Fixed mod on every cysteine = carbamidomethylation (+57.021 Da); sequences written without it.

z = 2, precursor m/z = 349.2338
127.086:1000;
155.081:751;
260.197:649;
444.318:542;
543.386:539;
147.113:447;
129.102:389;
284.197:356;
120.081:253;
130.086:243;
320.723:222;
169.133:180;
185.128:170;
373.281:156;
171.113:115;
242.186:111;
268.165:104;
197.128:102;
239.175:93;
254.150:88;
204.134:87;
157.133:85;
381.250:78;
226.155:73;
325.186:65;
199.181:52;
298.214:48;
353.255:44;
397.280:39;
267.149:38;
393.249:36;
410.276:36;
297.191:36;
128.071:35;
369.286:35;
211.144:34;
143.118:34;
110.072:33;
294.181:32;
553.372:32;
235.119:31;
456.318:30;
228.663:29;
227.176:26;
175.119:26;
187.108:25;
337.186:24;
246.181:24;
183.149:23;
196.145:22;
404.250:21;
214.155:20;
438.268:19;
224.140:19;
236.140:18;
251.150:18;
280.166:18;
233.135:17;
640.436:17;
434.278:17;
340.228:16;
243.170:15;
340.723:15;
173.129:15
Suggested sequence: GPVAILK
Chance of being right: 99%
Other contenders: -
Elemental formula: C33H60N8O8
Theoretical neutral mass: 696.4534 Da
Mass error: -0.5 ppm
Protein: Beta-hexosaminidase (HEXB, F6VE62)
Location: 136-142
Observed mass: 696.453 Da
Peaks accounted for: 127.086 = a2, 129.102 = y1-18, 130.086 = y1-17, 143.118 = int(VA-28), 147.113 = y1, 155.081 = b2, 157.133 = int(AI-28), 169.133 = int(PV-28), 171.113 = int(VA), 185.128 = int(AI), 197.128 = int(PV), 199.181 = int(IL-28), 226.155 = a3, 227.176 = int(IL), 236.140 = b3-18, 242.186 = y2-18, 243.170 = y2-17, 254.150 = b3, 260.197 = y2, 268.165 = int(PVA), 284.197 = int(VAI), 297.191 = a4, 298.214 = int(AIL), 320.723 = y6(2+), 325.186 = b4, 340.228 = p-18(2+), 340.723 = p-17(2+), 373.281 = y3, 381.250 = int(PVAI), 397.280 = int(VAIL), 410.276 = a5, 438.268 = b5, 444.318 = y4, 543.386 = y5, 640.436 = y6

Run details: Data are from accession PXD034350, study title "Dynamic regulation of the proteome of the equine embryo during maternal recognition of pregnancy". The biological material was derived from Equus caballus. Peptides were generated by digestion with trypsin. The spectra come from Q Exactive HF, and fragmentation was by HCD.